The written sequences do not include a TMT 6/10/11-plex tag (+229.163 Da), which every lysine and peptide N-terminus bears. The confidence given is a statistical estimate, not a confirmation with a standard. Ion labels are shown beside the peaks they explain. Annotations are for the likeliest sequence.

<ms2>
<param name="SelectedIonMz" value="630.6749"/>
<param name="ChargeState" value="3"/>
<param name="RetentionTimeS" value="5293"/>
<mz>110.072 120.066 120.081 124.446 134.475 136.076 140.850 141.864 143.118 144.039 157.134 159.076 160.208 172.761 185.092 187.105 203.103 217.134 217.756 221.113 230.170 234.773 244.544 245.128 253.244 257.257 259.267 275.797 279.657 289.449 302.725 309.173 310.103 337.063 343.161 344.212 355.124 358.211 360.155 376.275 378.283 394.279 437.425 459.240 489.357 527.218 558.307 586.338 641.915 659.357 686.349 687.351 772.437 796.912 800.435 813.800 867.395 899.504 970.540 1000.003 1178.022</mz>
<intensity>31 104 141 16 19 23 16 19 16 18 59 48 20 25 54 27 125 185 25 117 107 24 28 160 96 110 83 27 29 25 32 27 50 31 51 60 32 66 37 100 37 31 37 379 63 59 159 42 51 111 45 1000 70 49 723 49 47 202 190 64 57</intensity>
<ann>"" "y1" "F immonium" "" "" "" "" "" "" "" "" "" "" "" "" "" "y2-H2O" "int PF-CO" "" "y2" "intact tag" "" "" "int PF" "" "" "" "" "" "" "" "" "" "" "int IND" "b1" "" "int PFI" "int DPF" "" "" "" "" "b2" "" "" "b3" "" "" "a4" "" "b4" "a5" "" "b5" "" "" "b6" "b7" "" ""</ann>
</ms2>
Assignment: NDVELVAINDPFITT
Confidence: 0.99
Close rivals: none
Calculated mass: 1888.9985 Da
Share of listed intensity explained: 70%
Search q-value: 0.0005
Source protein: Glyceraldehyde-3-phosphate dehydrogenase (KIW84_052836, A0A9D4WR48)
Location: 29-43
Order not shown by the fragments: I8-I13

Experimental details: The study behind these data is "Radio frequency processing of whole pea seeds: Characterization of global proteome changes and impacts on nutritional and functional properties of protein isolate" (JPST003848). Species: Lathyrus oleraceus subsp. oleraceus. The peptides come from proteins digested with trypsin. Spectrometer: Q Exactive.